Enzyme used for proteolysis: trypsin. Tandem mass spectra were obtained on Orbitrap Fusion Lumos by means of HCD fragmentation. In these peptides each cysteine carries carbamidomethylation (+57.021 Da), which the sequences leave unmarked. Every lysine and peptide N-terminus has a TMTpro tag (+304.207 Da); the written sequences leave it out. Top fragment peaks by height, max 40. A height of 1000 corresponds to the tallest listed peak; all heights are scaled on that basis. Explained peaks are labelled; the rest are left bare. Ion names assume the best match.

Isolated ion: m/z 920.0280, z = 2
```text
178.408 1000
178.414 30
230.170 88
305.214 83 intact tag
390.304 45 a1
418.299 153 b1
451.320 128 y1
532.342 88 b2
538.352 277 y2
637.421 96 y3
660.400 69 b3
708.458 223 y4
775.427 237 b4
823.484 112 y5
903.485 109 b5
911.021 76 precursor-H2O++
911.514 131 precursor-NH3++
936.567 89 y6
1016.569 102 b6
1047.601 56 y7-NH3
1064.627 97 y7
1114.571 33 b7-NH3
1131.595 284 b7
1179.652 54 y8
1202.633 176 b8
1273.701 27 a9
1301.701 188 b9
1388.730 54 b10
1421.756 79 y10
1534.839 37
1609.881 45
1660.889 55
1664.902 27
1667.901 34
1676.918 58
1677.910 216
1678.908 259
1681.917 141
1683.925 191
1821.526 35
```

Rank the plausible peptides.
LNQDQLDAVSK
Match probability: 99%